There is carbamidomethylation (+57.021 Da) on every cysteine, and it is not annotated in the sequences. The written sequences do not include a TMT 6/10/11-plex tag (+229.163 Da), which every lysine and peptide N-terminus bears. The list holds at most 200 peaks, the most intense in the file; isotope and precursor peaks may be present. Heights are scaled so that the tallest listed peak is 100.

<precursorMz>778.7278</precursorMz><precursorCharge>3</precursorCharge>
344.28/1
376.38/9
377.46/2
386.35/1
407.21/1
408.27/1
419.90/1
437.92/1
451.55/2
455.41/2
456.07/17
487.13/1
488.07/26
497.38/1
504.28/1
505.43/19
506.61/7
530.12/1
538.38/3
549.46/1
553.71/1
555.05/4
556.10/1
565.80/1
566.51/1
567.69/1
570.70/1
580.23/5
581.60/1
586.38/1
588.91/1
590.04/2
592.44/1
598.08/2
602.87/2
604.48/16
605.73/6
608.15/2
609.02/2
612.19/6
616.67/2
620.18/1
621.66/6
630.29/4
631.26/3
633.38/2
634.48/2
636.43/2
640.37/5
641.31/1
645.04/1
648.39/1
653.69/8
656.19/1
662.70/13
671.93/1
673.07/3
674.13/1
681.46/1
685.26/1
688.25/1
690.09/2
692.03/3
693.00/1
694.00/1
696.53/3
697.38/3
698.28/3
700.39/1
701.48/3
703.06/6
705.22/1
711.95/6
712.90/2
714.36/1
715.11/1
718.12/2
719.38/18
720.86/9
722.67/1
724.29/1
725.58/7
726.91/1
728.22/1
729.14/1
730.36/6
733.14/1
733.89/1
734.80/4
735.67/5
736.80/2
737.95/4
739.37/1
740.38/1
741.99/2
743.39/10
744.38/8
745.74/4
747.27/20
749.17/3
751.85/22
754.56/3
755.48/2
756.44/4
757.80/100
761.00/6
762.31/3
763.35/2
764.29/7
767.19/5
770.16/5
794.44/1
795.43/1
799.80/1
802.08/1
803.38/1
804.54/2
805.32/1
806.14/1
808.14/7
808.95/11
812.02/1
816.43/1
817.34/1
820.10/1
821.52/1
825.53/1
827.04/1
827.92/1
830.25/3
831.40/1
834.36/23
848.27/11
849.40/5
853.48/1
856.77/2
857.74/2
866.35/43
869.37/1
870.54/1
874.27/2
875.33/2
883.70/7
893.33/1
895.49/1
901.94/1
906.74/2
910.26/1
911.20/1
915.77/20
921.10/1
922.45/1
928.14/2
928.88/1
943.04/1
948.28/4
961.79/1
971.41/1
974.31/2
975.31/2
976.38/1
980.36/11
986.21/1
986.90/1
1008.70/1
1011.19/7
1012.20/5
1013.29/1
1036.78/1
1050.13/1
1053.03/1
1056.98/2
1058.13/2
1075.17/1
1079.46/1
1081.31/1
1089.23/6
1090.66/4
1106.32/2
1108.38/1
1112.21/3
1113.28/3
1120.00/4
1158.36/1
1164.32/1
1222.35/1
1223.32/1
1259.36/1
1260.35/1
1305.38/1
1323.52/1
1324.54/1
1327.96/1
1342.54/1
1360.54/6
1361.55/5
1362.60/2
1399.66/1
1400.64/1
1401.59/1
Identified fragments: 376.38 y1, 505.43 y2, 604.48 y3, 719.38 y4, 848.27 y5, 488.07 b7²⁺, 538.38 b8²⁺, 662.70 b10²⁺, 866.35 b13²⁺, 915.77 b14²⁺, 980.36 b15²⁺, 757.80 y11-H2O²⁺, 377.46 y1 iso1, 506.61 y2 iso1, 849.40 y5 iso1
Call: RPM[Oxidation]ATGDTFTYEDVEK
Posterior probability: 99%
Formula: C96[13C]8H162N22[15N]2O34S; Theoretical neutral mass: 2333.1615 Da; Cleavages seen: 8 of 15; Source protein: Extracellular matrix organizing protein FRAS1 (FRAS1, Q86XX4); Species: Homo sapiens; Observed mass: 2333.162 Da; Stretches of unproven order: R1-D7, F9-T10

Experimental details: The sample analysed here came from Homo sapiens. The enzyme used for digestion was trypsin. Setup: Orbitrap Fusion, CID. Low-resolution MS/MS; allow 0.5 m/z on fragment masses.